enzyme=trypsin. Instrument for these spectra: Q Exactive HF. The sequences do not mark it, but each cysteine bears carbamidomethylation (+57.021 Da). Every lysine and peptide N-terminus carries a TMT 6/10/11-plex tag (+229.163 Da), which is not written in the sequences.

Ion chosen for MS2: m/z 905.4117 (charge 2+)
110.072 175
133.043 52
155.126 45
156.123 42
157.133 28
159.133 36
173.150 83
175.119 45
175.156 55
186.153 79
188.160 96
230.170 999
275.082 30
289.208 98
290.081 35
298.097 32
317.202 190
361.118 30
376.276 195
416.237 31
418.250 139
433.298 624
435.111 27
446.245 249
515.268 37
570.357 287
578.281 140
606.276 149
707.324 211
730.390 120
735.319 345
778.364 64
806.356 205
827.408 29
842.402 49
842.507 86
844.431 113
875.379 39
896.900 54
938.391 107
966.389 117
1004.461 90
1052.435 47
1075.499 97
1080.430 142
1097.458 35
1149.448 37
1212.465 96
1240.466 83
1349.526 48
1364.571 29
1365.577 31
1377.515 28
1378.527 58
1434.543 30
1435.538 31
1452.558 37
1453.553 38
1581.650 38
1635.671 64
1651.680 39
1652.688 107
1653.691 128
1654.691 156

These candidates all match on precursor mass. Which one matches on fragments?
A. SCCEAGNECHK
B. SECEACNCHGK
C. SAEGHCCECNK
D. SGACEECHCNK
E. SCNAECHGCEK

SECEACNCHGK (B).

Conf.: 99%
Peak labels: immonium H (110.072), immonium C(cam) (133.043), tag ion (230.170), int CN (275.082), a1 (289.208), int EC (290.081), int CH (298.097), b1 (317.202), int CEA (361.118), y1 (376.276), a2 (418.250), y2 (433.298), int CNC (435.111), b2 (446.245), y3 (570.357), a3 (578.281), b3 (606.276), a4 (707.324), y4 (730.390), b4 (735.319), a5 (778.364), b5 (806.356), y5-17 (827.408), y5 (844.431), p-17^2 (896.900), a6 (938.391), b6 (966.389), y6 (1004.461), a7 (1052.435), y7 (1075.499), b7 (1080.430), a8 (1212.465), b8 (1240.466), a9 (1349.526), y9 (1364.571), y9 isotope (1365.577), b9 (1377.515), b10 (1434.543), b10 isotope (1435.538)